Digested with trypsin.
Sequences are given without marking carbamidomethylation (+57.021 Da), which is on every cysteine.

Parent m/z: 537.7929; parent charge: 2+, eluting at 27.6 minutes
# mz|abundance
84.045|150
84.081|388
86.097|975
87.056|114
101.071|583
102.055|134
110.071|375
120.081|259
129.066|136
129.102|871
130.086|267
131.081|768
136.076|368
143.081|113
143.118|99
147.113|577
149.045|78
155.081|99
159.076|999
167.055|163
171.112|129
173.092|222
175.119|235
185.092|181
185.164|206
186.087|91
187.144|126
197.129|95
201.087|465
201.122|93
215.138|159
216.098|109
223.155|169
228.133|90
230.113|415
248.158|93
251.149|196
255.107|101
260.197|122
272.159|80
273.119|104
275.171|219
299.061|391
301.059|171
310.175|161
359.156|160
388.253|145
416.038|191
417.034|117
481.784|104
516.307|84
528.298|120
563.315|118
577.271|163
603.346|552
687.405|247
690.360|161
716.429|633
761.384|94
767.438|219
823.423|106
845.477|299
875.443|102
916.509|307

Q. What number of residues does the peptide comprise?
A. Number of residues: 11.

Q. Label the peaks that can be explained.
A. 147.113 y1, 275.171 y3, 388.253 y4, 603.346 y6, 716.429 y7, 845.477 y8, 916.509 y9, 159.076 b2, 230.113 b3, 359.156 b4, 129.102 y1-H2O, 130.086 y1-NH3, 201.122 y2-NH3, 131.081 a2, 129.066 internal GA, 143.081 internal AA, 143.118 internal IG-CO, 171.112 internal IG, 173.092 internal AE-CO, 201.087 internal AE, 216.098 internal SQ, 84.045 imm(E-H2O), 84.081 imm(K-NH3), 86.097 imm(L/I), 101.071 imm(Q), 102.055 imm(E)

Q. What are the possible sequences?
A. SAAELSQIGAK - 0.99